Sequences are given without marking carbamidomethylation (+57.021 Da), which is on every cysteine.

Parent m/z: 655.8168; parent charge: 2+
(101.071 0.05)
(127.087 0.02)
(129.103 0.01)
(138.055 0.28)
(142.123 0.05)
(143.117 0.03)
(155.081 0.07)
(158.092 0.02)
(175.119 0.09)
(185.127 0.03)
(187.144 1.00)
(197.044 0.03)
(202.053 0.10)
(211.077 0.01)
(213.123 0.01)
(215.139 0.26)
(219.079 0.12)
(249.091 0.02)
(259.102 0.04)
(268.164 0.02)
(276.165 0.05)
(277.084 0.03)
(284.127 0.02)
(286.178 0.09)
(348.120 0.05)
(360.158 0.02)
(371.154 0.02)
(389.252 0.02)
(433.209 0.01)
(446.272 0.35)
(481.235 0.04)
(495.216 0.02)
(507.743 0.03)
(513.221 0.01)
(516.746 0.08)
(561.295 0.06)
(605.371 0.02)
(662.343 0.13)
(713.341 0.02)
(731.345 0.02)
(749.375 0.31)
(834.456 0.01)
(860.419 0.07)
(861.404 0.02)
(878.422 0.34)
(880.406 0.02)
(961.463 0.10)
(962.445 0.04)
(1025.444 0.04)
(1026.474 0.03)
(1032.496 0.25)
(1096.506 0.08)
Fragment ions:
ion	m/z
y1	175.119
y2	276.165
y3	389.252
y4	446.272
y5	561.295
y6	662.343
y7	749.375
y8	878.422
y9	1025.444
y10	1096.506
b2	215.139
b3	286.178
b4	433.209
y1-NH3	158.092
y8-H2O	860.419
y8-NH3	861.404
y9-CH4SO	961.463
y10-CH4SO	1032.496
b3-H2O	268.164
a2	187.144
internal IA	185.127
internal AM(ox)	219.079
internal M(ox)E-CO	249.091
internal M(ox)E	277.084
internal AM(ox)E	348.120
Interpretation: TIAM(ox)ESTDGLTR
Reliability: 99%
Could also be: n/a
PTMs: oxidation on M4
Elemental formula: C52H91N15O22S
Calculated monoisotopic mass: 1309.6184 Da
Precursor error: +0.5 ppm
Intensity explained: 76%
Protein match: ATP synthase subunit beta (atpD, Q04HT9)
Protein positions: 58-69
Protein's organism: Streptococcus pneumoniae
Order not fixed by the main ion series: T1-I2

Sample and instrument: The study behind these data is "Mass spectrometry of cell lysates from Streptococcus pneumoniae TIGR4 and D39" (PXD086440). The study's record names Streptococcus pneumoniae TIGR4 and Streptococcus pneumoniae D39. The sample: strain: D39; genotype: wild type; material: cell lysate; extract: size-exclusion fractions 4-5, >10 kDa, SDS-PAGE band. Cleaved with trypsin. The peptides were measured on Q Exactive HF.